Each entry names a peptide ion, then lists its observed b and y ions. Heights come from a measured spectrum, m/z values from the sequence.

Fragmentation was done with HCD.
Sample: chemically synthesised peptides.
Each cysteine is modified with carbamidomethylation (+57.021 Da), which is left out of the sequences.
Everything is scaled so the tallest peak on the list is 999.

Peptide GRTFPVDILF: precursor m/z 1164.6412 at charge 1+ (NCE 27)
214.130; 20 (b(2))
315.178; 20 (b(3))
462.246; 40 (b(4))
658.367; 20 (b(6))
703.403; 30 (y(6))
773.394; 999 (b(7))
886.478; 50 (b(8))
999.562; 90 (b(9))

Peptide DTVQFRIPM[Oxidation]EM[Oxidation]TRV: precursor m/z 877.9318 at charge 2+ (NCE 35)
217.082; 555 (b(2))
274.187; 777 (y(2))
316.150; 333 (b(3))
375.235; 333 (y(3))
444.209; 444 (b(4))
522.270; 222 (y(4))
591.277; 222 (b(5))
747.378; 999 (b(6))
819.392; 111 (b(13)^2+)
820.418; 333 (y(13)^2+)
860.462; 888 (b(7))
895.401; 333 (y(7))

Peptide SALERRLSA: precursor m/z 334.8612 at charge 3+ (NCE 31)
159.076; 80 (b(2))
177.087; 60 (y(2))
301.690; 150 (y(5)^2+)
357.206; 20 (b(6)^2+)
366.212; 80 (y(6)^2+)
413.748; 40 (b(7)^2+)
422.754; 999 (y(7)^2+)
446.272; 30 (y(4))
458.272; 509 (y(8)^2+)

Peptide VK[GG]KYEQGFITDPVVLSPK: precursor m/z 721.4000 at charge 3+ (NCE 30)
147.113; 70 (y(1))
244.166; 220 (y(2))
331.198; 310 (y(3))
342.214; 100 (b(2))
370.239; 310 (y(7)^2+)
381.711; 20 (b(5)^2+)
427.753; 20 (y(8)^2+)
444.282; 180 (y(4))
445.740; 40 (b(6)^2+)
470.309; 40 (b(3))
474.251; 100 (b(7)^2+)
543.350; 190 (y(5))
547.785; 320 (b(8)^2+)
604.327; 120 (b(9)^2+)
633.372; 60 (b(4))
642.419; 80 (y(6))
654.851; 60 (b(10)^2+)
712.364; 210 (b(11)^2+)
739.471; 999 (y(7))
762.414; 130 (b(5))
810.425; 30 (b(13)^2+)
854.498; 390 (y(8))
859.959; 20 (b(14)^2+)
890.473; 110 (b(6))
910.993; 50 (y(16)^2+)
916.501; 30 (b(15)^2+)
947.495; 130 (b(7))
955.546; 989 (y(9))
1032.062; 20 (y(17)^2+)
1068.630; 330 (y(10))
1094.563; 250 (b(8))
1207.647; 50 (b(9))
1215.698; 50 (y(11))
1272.720; 80 (y(12))
1423.722; 30 (b(11))

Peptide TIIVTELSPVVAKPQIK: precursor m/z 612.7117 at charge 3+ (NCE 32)
147.113; 190 (y(1))
215.139; 999 (b(2))
260.197; 110 (y(2))
328.223; 300 (b(3))
427.292; 40 (b(4))
441.792; 30 (y(8)^2+)
485.308; 330 (y(4))
490.319; 400 (y(9)^2+)
528.339; 30 (b(5))
533.835; 280 (y(10)^2+)
590.377; 150 (y(11)^2+)
654.898; 130 (y(12)^2+)
684.440; 220 (y(6))
705.422; 539 (y(13)^2+)
754.956; 260 (y(14)^2+)
783.509; 220 (y(7))
811.498; 230 (y(15)^2+)
882.577; 50 (y(8))
979.630; 789 (y(9))
1066.662; 360 (y(10))
1179.746; 110 (y(11))
1308.789; 30 (y(12))
1409.836; 30 (y(13))

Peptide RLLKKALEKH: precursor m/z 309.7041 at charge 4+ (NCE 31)
156.077; 999 (y(1))
270.192; 669 (b(2))
284.172; 70 (y(2))
285.180; 30 (y(7)^3+)
320.237; 40 (b(5)^2+)
355.755; 80 (b(6)^2+)
363.219; 50 (y(6)^2+)
383.277; 140 (b(3))
412.297; 30 (b(7)^2+)
413.214; 80 (y(3))
427.266; 40 (y(7)^2+)
511.371; 100 (b(4))
526.298; 50 (y(4))
597.336; 110 (y(5))
725.430; 60 (y(6))

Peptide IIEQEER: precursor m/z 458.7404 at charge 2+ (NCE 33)
175.119; 190 (y(1))
227.175; 70 (b(2))
304.162; 110 (y(2))
433.204; 60 (y(3))
561.263; 210 (y(4))
690.305; 999 (y(5))
803.389; 340 (y(6))

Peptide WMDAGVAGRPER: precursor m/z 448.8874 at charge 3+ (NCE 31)
175.119; 140 (y(1))
307.672; 10 (y(5)^2+)
318.127; 10 (b(2))
343.191; 60 (y(6)^2+)
392.725; 30 (y(7)^2+)
401.214; 80 (y(3))
421.236; 180 (y(8)^2+)
456.754; 829 (y(9)^2+)
514.268; 999 (y(10)^2+)
557.315; 80 (y(4))
579.788; 839 (y(11)^2+)
685.374; 50 (y(6))

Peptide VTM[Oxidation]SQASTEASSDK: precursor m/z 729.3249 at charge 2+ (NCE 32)
147.113; 50 (y(1))
201.123; 150 (b(2))
262.140; 80 (y(2))
348.159; 90 (b(3))
349.172; 180 (y(3))
435.191; 90 (b(4))
436.204; 310 (y(4))
507.241; 300 (y(5))
512.233; 20 (y(10)^2+)
555.749; 10 (y(11)^2+)
563.249; 60 (b(5))
629.267; 120 (y(12)^2+)
634.286; 50 (b(6))
636.284; 150 (y(6))
679.791; 130 (y(13)^2+)
737.331; 270 (y(7))
824.363; 779 (y(8))
895.400; 999 (y(9))
1023.459; 280 (y(10))
1110.491; 979 (y(11))
1257.526; 190 (y(12))
1358.574; 20 (y(13))